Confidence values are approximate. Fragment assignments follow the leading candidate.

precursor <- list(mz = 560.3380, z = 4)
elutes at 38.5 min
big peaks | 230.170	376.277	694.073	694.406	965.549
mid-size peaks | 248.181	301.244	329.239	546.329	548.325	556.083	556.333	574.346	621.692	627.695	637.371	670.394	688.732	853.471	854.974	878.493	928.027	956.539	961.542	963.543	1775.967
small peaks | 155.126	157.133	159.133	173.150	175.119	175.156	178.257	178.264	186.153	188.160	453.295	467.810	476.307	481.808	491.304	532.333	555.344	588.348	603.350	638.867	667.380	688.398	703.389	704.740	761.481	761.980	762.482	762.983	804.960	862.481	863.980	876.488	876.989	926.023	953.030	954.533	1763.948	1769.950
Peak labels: 230.170 (cleaved tag), 376.277 (y1), 548.325 (y3), 637.371 (y10+++), 621.692 (b10+++), 329.239 (b1), 301.244 (a1), 546.329 (b5++), 574.346 (y6++), 556.333 (precursor-NH3++++ 13C), 556.083 (precursor-NH3++++), 638.867 (y7++), 603.350 (b6++), 481.808 (b4++), 703.389 (y8++), 588.348 (y9+++), 476.307 (b2), 667.380 (b7++), 453.295 (y4++), 491.304 (y2)
Call: [TMT6plex]-VFK[TMT6plex]EENQK[TMT6plex]GDK[TMT6plex] [99%]
Elemental formula: C89[13C]16H172N20[15N]4O28 | Calculated monoisotopic mass: 2237.3191 Da | Mass error: +1.7 ppm | Explained intensity: 38% | Order not shown by the fragments: none

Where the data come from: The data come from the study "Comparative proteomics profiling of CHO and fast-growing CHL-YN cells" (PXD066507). The sample analysed here came from Cricetulus griseus. Recorded for this sample: tmt channels: CHO-K1-IgG cells, CHL-YN-IgG cells, lung tissue (triplicates); fraction: 24. The digesting enzyme was trypsin. Fragmentation by HCD; spectra measured on Orbitrap Fusion Lumos.